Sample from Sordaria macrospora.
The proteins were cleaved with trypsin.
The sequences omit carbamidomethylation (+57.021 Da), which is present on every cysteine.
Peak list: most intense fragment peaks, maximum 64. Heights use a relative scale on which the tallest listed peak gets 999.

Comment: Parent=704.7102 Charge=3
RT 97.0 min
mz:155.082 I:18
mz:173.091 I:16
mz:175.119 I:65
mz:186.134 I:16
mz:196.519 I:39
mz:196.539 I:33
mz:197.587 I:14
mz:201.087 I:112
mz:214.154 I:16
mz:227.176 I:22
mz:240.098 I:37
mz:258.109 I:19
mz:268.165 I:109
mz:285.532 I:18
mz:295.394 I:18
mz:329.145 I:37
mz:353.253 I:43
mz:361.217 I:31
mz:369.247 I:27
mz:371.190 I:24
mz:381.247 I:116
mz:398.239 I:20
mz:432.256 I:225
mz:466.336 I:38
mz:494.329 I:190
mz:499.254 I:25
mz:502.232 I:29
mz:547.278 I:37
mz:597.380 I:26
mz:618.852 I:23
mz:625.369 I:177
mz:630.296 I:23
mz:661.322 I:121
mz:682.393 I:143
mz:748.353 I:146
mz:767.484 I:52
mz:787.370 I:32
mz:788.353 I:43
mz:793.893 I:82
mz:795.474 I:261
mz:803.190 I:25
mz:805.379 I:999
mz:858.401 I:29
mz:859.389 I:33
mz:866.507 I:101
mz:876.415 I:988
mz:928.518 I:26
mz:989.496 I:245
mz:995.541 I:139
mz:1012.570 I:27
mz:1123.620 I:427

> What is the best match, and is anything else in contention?
1. PGLLLMGLAEQIAGSNDASVR, probability 99%

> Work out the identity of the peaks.
y1 175.12, y3 361.22, y4 432.26, y5 547.28, y6 661.32, y7 748.35, y8 805.38, y9 876.42, y10 989.50, b2 155.08, b3 268.17, b4 381.25, b5 494.33, b6 625.37, b7 682.39, b8 795.47, b9 866.51, b10 995.54, b11 1123.62, y8-18 787.37, y8-17 788.35, y9-18 858.40, y9-17 859.39, a4 353.25, a5 466.34, a6 597.38, a8 767.48, internal-AE-28 173.09, internal-AE 201.09, internal-LL 227.18, internal-EQ-18 240.10, internal-EQ 258.11, internal-AEQ 329.15, internal-EQI 371.19

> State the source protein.
Importin N-terminal domain-containing protein (SMACR_03526, A0A8S9A677), residues 43 to 63.